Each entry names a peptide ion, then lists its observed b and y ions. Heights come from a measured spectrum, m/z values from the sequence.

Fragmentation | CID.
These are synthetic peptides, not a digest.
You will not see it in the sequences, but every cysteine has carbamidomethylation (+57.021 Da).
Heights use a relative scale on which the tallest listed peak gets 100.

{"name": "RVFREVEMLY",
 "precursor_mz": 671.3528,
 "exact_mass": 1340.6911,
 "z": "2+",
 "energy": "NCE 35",
 "mz": [295.165,344.698,394.232,403.245,426.206,458.754,470.234,524.274,555.248,559.346,580.816,593.302,654.317,688.389,916.500,939.460,1047.540,1086.529,1160.625,1185.597],
 "intensity": [8,16,5,5,2,77,2,49,2,8,100,2,25,2,8,2,7,5,3,13],
 "ion": ["y2","b5(2+)","b6(2+)","b3","y3","b7(2+)","y7(2+)","b8(2+)","y4","b4","b9(2+)","y9(2+)","y5","b5","b7","y7","b8","y8","b9","y9"]}

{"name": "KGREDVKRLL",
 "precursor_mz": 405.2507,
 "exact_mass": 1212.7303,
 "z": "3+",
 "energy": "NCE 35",
 "mz": [265.195,293.651,314.729,343.185,372.242,436.764,471.267,529.382,541.825,543.325,586.294,628.450],
 "intensity": [3,7,100,1,4,2,1,11,1,20,32,8],
 "ion": ["y4(2+)","b5(2+)","y5(2+)","b6(2+)","y6(2+)","y7(2+)","b4","y4","b9(2+)","y9(2+)","b5","y5"]}

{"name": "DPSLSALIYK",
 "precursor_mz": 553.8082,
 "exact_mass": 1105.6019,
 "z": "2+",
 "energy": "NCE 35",
 "mz": [213.087,300.119,310.176,413.203,423.260,447.768,496.295,500.235,536.344,571.272,607.381,684.356,694.413,797.440,807.497,894.529,960.504],
 "intensity": [8,9,12,9,9,5,18,9,12,2,19,8,100,11,20,26,4],
 "ion": ["b2","b3","y2","b4","y3","y8(2+)","y9(2+)","b5","y4","b6","y5","b7","y6","b8","y7","y8","b9"]}

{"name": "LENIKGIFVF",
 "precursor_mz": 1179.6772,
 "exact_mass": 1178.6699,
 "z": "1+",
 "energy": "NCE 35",
 "mz": [357.177,470.261,598.356,655.377,710.424,768.461,823.508,915.530,937.551,1014.598,1066.593],
 "intensity": [5,10,4,11,12,40,3,35,6,100,1],
 "ion": ["b3","b4","b5","b6","y6","b7","y7","b8","y8","b9","y9"]}